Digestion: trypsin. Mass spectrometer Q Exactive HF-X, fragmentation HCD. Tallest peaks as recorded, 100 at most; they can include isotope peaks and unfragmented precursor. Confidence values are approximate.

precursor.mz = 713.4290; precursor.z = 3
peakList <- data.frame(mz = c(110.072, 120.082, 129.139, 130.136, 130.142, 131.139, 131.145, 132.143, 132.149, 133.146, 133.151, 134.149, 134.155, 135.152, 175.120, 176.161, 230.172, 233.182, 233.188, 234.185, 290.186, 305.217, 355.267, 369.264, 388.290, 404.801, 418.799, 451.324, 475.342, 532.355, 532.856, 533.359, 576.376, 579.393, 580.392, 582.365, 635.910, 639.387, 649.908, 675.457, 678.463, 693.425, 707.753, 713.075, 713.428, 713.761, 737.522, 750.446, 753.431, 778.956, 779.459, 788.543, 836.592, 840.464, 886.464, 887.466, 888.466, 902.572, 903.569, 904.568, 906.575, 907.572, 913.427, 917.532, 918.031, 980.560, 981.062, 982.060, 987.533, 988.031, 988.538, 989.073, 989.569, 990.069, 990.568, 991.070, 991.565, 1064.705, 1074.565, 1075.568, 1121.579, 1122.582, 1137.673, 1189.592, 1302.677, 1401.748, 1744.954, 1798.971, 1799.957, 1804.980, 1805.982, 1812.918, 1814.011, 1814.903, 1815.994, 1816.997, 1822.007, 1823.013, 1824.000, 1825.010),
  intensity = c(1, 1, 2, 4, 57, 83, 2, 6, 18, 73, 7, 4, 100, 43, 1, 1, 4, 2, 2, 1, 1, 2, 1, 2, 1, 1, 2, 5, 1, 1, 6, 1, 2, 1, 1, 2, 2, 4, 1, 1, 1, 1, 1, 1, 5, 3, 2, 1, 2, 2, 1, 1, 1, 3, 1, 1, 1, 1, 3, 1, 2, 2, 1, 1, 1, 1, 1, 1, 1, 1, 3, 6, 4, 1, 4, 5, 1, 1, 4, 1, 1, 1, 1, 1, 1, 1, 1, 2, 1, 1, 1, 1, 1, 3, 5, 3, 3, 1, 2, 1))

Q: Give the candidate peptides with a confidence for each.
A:
1. [+304.2071]-K[+304.2071]VLDSFSNGMK[+304.2071] (0.99)

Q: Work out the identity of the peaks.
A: 134.155: tag reporter; 131.139: tag reporter; 133.146: tag reporter; 130.142: tag reporter; 135.152: tag reporter; 132.149: tag reporter; 133.151: tag reporter; 532.856: b_4²⁺; 132.143: tag reporter; 713.428: precursor³⁺; 451.324: y_1; 639.387: y_3; 134.149: tag reporter; 130.136: tag reporter; 1074.565: y_7; 840.464: y_5; 713.761: precursor³⁺ 13C; 131.145: tag reporter; 576.376: b_5²⁺; 129.139: tag reporter; 369.264: b_1²⁺; 778.956: b_9²⁺; 753.431: y_4; 418.799: b_2²⁺; 305.217: cleaved tag; 737.522: b_1; 582.365: y_2; 475.342: b_3²⁺; 649.908: b_6²⁺; 1189.592: y_8; 533.359: b_4²⁺ 13C; 1064.705: b_4; 1302.677: y_9; 750.446: b_8²⁺; 987.533: y_6; 693.425: b_7²⁺; 1401.748: y_10; 707.753: precursor-NH3³⁺; 120.082: immonium F; 1075.568: y_7 13C; 836.592: b_2; 779.459: b_9²⁺ 13C

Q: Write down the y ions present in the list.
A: y1, y2, y3, y4, y5, y6, y7, y8, y9 and y10.

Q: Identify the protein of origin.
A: Hemoglobin subunit beta (HBB, P02070, Bos taurus), residues 65 to 75.

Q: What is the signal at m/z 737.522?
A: The ion b_1 accounts for m/z 737.522: the first residue (K), charge 1+.

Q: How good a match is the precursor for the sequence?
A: The mass error is +12.4 ppm, as the calculated m/z is 713.4202.